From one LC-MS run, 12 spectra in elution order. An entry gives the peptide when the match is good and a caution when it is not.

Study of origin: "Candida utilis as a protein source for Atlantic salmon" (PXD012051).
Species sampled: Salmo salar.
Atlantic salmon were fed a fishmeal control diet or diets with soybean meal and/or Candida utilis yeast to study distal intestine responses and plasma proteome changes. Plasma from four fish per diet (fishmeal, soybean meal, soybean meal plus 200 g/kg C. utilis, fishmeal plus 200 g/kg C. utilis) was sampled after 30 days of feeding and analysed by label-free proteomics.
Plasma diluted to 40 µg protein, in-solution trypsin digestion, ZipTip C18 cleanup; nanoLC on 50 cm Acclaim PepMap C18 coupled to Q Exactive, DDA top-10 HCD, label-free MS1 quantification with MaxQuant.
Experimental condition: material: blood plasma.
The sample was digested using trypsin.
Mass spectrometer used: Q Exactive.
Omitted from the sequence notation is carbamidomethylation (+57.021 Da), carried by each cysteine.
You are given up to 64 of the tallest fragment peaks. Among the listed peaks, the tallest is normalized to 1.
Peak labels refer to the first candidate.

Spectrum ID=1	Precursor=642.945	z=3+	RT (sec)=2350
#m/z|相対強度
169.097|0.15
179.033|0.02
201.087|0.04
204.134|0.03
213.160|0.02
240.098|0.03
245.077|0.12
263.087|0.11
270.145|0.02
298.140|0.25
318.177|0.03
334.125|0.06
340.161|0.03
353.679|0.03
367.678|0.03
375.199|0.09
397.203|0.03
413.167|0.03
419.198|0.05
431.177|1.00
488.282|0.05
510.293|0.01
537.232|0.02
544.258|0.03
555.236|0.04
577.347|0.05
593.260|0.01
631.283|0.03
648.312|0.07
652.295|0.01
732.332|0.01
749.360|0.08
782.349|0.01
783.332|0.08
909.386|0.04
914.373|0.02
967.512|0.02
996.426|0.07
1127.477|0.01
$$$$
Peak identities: 204.134 y2, 240.098 b2-H2O, 318.177 y3, 375.199 y4, 488.282 y5, 555.236 b5-NH3, 631.283 y6-NH3, 648.312 y6, 652.295 b6-NH3, 732.332 y7-NH3, 749.360 y7, 782.349 b7-H2O, 783.332 b7-NH3, 909.386 y8, 914.373 b8-NH3, 996.426 y9
Possible sequences:
* QEEKGPMMSCTCLGNGK, probability 99%

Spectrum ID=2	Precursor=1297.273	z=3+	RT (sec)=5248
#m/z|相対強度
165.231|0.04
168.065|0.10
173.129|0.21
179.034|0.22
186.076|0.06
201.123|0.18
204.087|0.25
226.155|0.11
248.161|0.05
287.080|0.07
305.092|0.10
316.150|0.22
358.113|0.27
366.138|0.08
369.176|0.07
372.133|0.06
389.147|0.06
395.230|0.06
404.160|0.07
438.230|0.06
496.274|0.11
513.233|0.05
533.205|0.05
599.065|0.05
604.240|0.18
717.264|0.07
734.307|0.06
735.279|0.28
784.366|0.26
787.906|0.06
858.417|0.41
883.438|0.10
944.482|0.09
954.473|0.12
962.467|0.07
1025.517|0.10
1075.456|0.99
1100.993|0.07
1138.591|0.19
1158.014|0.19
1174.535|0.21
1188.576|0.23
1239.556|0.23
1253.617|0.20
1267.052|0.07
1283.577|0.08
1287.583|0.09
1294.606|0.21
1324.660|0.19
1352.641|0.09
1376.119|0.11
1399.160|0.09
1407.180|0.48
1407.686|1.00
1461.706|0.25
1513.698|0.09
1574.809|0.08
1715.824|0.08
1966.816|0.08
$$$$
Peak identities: 248.161 y2, 287.080 b3-H2O, 305.092 b3, 389.147 CVE internal, 395.230 y3, 404.160 b4, 496.274 y4, 533.205 b5, 604.240 b6, 717.264 b7-H2O, 735.279 b7, 784.366 y6, 883.438 y7, 954.473 y8, 1025.517 y9, 1075.456 b10, 1138.591 y10, 1253.617 y11, 1283.577 b23++, 1287.583 y23++, 1324.660 y12, 1399.160 y25-H2O++, 1461.706 y13
Possible sequences:
* GSCVEAMKPDP(ox)KPDGLSEHYDVHADIAAVCQTFTK, probability 40%
* GSCVEAMKPDPKPDGLSEH(ox)YDVHADIAAVCQTFTK, probability 30%
* GSCVEAMKPDPKP(ox)DGLSEHYDVHADIAAVCQTFTK, probability 10%
* GSCVEAM(ox)KPDPKPDGLSEHYDVHADIAAVCQTFTK, probability 5%
* anything else, probability 15%
The peaks do not settle the modification site.

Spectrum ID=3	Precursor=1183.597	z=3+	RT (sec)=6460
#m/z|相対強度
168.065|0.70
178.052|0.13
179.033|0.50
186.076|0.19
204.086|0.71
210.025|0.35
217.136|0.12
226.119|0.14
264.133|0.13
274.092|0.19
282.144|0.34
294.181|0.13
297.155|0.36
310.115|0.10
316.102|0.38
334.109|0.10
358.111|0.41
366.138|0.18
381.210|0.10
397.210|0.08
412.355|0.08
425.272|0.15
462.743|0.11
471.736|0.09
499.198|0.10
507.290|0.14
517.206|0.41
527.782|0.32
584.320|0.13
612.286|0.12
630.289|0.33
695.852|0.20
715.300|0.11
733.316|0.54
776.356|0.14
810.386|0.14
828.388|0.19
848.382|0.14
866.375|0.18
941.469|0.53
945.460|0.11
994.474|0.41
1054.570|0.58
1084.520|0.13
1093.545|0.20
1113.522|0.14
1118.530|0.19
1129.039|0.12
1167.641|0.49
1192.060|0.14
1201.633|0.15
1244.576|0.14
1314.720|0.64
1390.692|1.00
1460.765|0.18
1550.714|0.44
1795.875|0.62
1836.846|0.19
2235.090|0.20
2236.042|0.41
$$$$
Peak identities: 397.210 PAEV internal, 425.272 PTIL internal, 507.290 y4, 517.206 PGM(ox)SQ internal, 612.286 b6-H2O, 630.289 b6, 695.852 y12++, 810.386 b8-H2O, 828.388 b8, 848.382 y7-H2O, 866.375 y7, 941.469 b9, 994.474 y8, 1054.570 b10, 1093.545 y9, 1167.641 b11, 1314.720 b12, 1390.692 y12, 1550.714 y13, 1836.846 y16, 2235.090 y20
Possible sequences:
* IPGM(ox)SQPTILLFPTTVSAQCPAEVKDEDNFVK, probability 85%
* anything else, probability 15%

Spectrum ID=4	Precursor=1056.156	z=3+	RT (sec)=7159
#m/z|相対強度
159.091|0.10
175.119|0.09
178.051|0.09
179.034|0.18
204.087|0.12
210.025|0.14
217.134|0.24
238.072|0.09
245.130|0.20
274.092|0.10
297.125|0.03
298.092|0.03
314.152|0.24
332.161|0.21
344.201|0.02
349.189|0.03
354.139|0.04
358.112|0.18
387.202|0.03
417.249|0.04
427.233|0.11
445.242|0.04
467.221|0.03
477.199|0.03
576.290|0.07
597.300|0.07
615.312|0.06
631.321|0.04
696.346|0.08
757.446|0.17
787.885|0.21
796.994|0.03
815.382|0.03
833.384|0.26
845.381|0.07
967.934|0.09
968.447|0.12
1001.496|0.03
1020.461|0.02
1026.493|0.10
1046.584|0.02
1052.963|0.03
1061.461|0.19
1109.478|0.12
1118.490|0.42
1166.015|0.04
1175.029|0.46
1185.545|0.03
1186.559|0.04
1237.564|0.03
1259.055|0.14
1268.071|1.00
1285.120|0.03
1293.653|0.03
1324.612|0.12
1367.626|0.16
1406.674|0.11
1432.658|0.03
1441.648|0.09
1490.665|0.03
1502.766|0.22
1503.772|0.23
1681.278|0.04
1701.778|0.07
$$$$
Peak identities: 159.091 imm. W, 175.119 y1, 576.290 y4, 615.312 b6-H2O, 787.885 y12++, 815.382 y6-H2O, 833.384 y6, 845.381 y13++, 967.934 y15++, 1109.478 y18-NH3++, 1166.015 y19-NH3++, 1259.055 y20-NH3++, 1367.626 y22++, 1432.658 y23-NH3++
Possible sequences:
* TSPFSIWINGENMDVLEREDQEQSWR, probability 90%

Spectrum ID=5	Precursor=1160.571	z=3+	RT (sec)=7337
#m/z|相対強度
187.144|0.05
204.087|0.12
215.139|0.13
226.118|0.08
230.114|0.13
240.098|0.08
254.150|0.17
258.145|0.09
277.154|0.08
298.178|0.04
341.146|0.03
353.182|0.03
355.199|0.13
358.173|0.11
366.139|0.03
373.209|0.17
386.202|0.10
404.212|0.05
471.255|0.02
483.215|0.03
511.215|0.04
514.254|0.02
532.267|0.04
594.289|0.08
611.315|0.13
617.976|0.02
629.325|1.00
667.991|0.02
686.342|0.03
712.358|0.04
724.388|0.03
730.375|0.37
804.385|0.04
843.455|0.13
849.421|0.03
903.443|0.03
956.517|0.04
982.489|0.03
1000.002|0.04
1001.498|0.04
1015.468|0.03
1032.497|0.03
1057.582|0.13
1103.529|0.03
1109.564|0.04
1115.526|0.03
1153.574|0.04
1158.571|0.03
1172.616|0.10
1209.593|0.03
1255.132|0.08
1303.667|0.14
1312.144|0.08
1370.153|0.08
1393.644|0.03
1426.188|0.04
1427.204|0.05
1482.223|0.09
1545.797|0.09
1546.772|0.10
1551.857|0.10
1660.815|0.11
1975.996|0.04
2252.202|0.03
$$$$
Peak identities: 187.144 IT-CO internal, 215.139 IT internal, 226.118 PQ internal, 230.114 TQ internal, 254.150 b3-H2O, 258.145 y2-NH3, 355.199 b4-H2O, 358.173 TQQ internal, 373.209 b4, 386.202 y3-H2O, 404.212 y3, 471.255 ITQQ internal, 483.215 PQEQ internal, 514.254 y4-H2O, 532.267 y4, 611.315 b6-H2O, 629.325 b6, 712.358 y6-H2O, 724.388 b7-H2O, 730.375 y6, 843.455 y7, 1057.582 y9, 1109.564 y19++, 1172.616 y10, 1255.132 y22++, 1303.667 y11, 1312.144 y23++, 1426.188 b26++, 1545.797 y13, 1660.815 y14, 1975.996 y17
Possible sequences:
* ASITQQLDNGFSLETTLDNKMDTLLTPQEQK, probability 90%

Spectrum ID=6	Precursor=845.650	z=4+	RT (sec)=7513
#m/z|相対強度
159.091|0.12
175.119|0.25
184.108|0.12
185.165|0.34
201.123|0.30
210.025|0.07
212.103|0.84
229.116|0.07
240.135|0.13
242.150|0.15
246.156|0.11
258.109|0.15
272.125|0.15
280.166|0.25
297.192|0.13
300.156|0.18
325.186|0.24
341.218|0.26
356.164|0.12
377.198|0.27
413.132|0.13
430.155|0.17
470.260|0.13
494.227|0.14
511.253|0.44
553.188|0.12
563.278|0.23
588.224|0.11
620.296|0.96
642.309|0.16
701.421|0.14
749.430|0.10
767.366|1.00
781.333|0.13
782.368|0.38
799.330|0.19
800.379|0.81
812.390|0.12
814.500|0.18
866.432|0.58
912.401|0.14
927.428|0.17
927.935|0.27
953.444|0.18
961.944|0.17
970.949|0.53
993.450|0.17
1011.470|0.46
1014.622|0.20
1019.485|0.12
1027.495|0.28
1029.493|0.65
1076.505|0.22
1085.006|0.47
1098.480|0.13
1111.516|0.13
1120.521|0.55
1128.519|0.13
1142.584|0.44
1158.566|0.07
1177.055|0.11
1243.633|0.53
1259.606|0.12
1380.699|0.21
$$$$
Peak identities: 159.091 imm. W, 175.119 y1, 185.165 a2, 201.123 LS internal, 229.116 DL internal, 242.150 LQ internal, 246.156 y2, 258.109 QE internal, 272.125 SAP(ox) internal, 300.156 IAD internal, 341.218 b3, 377.198 y3, 430.155 QEGD internal, 470.260 b4, 563.278 y4, 620.296 y5, 642.309 b6, 767.366 y6, 782.368 b8-H2O, 800.379 b8, 812.390 y13++, 866.432 y7, 927.428 y15++, 927.935 y15++ iso1, 961.944 y16-H2O++, 970.949 y16++, 1027.495 y17++, 1029.493 y8, 1076.505 y18-NH3++, 1085.006 y18++, 1111.516 y19-H2O++, 1120.521 y19++, 1142.584 y9, 1177.055 y20++, 1243.633 y10, 1380.699 y11
Possible sequences:
* VLQEGDSAP(ox)NIADLSTEENHTLYVFGWMAR, probability 99%

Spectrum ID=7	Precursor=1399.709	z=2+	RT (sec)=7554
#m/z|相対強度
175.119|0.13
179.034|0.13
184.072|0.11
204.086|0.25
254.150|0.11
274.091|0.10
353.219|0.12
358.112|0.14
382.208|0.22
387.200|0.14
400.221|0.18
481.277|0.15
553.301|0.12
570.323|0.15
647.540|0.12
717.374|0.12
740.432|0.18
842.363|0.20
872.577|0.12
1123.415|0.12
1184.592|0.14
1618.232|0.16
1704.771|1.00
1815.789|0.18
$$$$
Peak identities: 175.119 y1, 382.208 b4-H2O, 387.200 y3, 400.221 b4, 481.277 b5-H2O, 553.301 b6-NH3, 570.323 b6, 740.432 b8, 842.363 y6, 1704.771 y14, 1815.789 y15-NH3
Possible sequences:
* AVQTVAIGLLQPAPATFYDYYEPDR, probability 90%

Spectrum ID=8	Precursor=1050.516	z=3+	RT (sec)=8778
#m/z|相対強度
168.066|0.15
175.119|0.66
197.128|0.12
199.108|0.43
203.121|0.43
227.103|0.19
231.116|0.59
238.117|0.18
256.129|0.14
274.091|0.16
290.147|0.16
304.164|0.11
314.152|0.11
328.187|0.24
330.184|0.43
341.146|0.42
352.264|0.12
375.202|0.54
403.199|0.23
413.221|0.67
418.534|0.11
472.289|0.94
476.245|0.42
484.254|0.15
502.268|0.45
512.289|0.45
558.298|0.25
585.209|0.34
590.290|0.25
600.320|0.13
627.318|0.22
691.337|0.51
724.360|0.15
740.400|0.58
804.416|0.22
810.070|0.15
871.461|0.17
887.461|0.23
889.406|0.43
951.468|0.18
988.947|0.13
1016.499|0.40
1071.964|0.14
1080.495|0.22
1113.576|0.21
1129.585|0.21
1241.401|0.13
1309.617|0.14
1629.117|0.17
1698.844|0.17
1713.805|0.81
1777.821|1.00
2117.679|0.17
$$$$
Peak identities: 175.119 y1, 203.121 a2, 231.116 b2, 238.117 PTG-H2O internal, 256.129 PTG internal, 290.147 y2, 304.164 GFV internal, 328.187 VLD internal, 330.184 b3, 341.146 PEN internal, 403.199 PTGF internal, 476.245 y4, 502.268 PTGFV internal, 558.298 b5, 590.290 y5, 691.337 y6, 740.400 b7-H2O, 804.416 y7, 887.461 y8-CH4SO, 889.406 y15++, 951.468 y8, 1016.499 y9-CH4SO, 1080.495 y9, 1129.585 y10-CH4SO, 1777.821 y15
Possible sequences:
* MVVLDISLPTGFVPENEDLEM(ox)LTNSVDR, probability 90%

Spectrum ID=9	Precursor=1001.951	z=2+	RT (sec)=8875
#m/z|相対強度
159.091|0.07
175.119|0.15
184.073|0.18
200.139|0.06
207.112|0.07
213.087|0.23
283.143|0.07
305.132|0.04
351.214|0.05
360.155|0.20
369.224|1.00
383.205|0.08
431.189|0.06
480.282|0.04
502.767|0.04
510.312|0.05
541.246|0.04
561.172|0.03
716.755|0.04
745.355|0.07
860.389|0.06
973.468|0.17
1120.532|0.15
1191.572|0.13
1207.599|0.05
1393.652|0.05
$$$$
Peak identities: 175.119 y1, 207.112 a2, 213.087 PD internal, 351.214 y3-H2O, 360.155 FPD internal, 369.224 y3, 431.189 PDFA internal, 745.355 y6, 860.389 y7, 973.468 y8, 1120.532 y9, 1191.572 y10
Possible sequences:
* SFPDFAM(ox)AFLDFNDPPR, probability 90%

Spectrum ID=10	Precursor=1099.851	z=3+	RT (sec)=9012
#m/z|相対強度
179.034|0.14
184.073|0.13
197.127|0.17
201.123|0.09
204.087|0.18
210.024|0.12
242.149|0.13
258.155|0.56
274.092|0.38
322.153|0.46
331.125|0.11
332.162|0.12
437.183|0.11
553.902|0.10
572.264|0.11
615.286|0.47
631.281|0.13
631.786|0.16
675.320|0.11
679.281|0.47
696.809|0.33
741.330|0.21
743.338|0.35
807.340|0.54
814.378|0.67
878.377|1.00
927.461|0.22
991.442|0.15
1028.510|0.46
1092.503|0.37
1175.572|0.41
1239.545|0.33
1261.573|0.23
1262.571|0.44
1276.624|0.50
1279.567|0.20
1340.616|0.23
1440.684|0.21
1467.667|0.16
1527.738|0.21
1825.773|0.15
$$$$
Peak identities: 242.149 b3, 258.155 y2-CH4SO, 322.153 y2, 331.125 SDQ internal, 437.183 y3, 572.264 b6, 615.286 y5-CH4SO, 679.281 y5, 743.338 y12-H2O++, 807.340 y6, 814.378 y7-CH4SO, 878.377 y7, 927.461 y8-CH4SO, 1028.510 y9-CH4SO, 1092.503 y9, 1175.572 y10-CH4SO, 1261.573 b12-H2O, 1276.624 y11-CH4SO, 1279.567 b12, 1340.616 y11
Possible sequences:
* AAVSDQLDNTYTMALLSYTFTLAQNQDM(ox)R, probability 90%

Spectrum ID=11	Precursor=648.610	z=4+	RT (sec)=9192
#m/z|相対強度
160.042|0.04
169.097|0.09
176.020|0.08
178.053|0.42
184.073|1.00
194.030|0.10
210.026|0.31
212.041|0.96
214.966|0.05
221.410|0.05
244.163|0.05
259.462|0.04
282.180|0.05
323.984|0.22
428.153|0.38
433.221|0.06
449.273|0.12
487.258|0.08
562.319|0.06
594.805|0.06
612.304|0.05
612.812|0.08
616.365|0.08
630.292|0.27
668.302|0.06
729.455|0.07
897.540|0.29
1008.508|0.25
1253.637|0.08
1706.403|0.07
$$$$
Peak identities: 449.273 y8++, 616.365 y5, 668.302 b6, 729.455 y6, 897.540 y8, 1008.508 b9
Possible sequences:
* NTDSHLINLPFLESLPAILENIK, probability 60%
* anything else, probability 40%

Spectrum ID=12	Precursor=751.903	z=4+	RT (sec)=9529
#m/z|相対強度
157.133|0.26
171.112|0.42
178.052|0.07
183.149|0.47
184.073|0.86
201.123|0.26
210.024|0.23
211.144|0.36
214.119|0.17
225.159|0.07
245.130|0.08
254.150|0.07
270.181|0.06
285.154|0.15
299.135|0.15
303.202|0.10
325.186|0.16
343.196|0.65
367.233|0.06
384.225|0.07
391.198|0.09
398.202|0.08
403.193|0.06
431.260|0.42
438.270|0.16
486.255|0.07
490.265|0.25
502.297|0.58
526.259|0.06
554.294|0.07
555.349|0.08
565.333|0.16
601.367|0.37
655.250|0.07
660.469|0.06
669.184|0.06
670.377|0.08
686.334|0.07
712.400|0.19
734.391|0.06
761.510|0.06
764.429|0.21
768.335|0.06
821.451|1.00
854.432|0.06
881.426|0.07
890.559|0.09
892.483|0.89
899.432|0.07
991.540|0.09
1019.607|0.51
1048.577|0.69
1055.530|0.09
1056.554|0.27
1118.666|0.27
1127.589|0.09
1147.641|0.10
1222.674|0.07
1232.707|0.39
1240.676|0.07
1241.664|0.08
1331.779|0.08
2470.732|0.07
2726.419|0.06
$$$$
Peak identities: 157.133 a2, 171.112 AV internal, 201.123 LS internal, 245.130 LM internal, 285.154 GVAG internal, 303.202 y3, 367.233 b4-H2O, 391.198 VAGY internal, 431.260 y5, 438.270 b5-H2O, 502.297 y6, 555.349 b6, 601.367 y7, 670.377 b7, 764.429 y8, 821.451 y9, 892.483 y10, 1048.577 y12, 1056.554 b11, 1127.589 b12, 1147.641 y13, 1222.674 b13-H2O, 1240.676 b13
Possible sequences:
* AILSAVDLGTDALMAVTGGTVGVAGYVAGAGVK, probability 90%